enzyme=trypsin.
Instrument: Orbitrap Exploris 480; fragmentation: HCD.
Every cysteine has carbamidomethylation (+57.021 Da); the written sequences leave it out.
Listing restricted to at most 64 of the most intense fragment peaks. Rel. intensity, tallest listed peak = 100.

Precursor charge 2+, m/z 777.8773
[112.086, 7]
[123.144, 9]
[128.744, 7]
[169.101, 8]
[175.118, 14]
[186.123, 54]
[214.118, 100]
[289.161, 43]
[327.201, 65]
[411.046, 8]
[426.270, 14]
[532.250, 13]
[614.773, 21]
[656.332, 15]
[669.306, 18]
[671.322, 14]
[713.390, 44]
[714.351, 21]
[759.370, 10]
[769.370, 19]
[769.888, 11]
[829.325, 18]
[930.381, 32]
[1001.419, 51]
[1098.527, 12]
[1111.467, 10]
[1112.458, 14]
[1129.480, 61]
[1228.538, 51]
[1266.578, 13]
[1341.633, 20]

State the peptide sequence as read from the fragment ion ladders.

For precursor m/z 777.8773 and charge 2+: neutral mass 1553.740 Da.

y series | from C-terminus | start H2O + H+ (19.018):
y1 175.118: +156.100 = R
y2 289.161: +114.043 = N
y(n) 532.250: +243.089 = possibly D + Q, or E + N, or G + W
y(n) 669.306: +137.056 = H
y(n) 829.325: +160.019 = C(+57.02)
y(n) 930.381: +101.056 = T
y(n) 1001.419: +71.038 = A
y(n) 1129.480: +128.061 = Q
y(n) 1228.538: +99.058 = V
y(n) 1341.633: +113.095 = L/I
Intact peptide (MH+) less the final y ion: 213.11 = possibly G + R, or N + V

b ladder, starting at 1.007 for a proton, read from the N-terminus:
b2 214.118: +213.111 = possibly G + R, or N + V
b3 327.201: +113.083 = L/I
b4 426.270: +99.069 = V
b(n) 1266.578: +840.308 = a gap, left open
Whole peptide (MH+, less water) minus the last b ion: 270.16 = possibly N + R

Sequence with mass gaps: <gap 213.111>LVQATCH<gap 243.089>NR. I and L are not distinguished.

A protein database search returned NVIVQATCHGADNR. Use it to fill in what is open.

213.111 Da is NV, whose residues add up to 213.111.
243.089 Da is GAD, whose residues add up to 243.086.
The whole peptide comes to 1553.737 Da, against 1553.740 measured.

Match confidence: 99%
Fragment ions:
| m/z | ion |
|---|---|
| 112.09 | R-NH3 immonium |
| 175.12 | y1 |
| 186.12 | a2 |
| 214.12 | b2 |
| 289.16 | y2 |
| 327.20 | b3 |
| 426.27 | b4 |
| 532.25 | y5 |
| 614.77 | y11(2+) |
| 669.31 | y6 |
| 671.32 | y12(2+) |
| 769.37 | precursor-NH3(2+) |
| 829.33 | y7 |
| 930.38 | y8 |
| 1001.42 | y9 |
| 1111.47 | y10-H2O |
| 1112.46 | y10-NH3 |
| 1129.48 | y10 |
| 1228.54 | y11 |
| 1266.58 | b12 |
| 1341.63 | y12 |